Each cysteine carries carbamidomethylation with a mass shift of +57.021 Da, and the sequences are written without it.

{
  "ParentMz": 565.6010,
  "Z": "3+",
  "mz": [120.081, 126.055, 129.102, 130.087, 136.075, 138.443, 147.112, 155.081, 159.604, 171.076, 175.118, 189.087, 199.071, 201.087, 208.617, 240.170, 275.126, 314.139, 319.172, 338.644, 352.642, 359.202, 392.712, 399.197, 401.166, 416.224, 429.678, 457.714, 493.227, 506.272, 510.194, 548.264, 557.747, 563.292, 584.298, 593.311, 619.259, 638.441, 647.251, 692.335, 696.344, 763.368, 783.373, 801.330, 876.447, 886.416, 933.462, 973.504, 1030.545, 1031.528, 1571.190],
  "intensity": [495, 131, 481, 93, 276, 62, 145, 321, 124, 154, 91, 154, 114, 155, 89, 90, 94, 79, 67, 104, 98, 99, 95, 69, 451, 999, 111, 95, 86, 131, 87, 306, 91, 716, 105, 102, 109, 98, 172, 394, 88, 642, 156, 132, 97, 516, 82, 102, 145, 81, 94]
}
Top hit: unknown
Measured neutral mass: 1693.781 Da

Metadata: The biological source of the sample is Homo sapiens. Experimental condition: material: cerebrospinal fluid. The peptides come from proteins digested with trypsin. Spectra were acquired on Q Exactive. Fragment peaks have been charge-reduced to 1+ wherever their charge could be determined.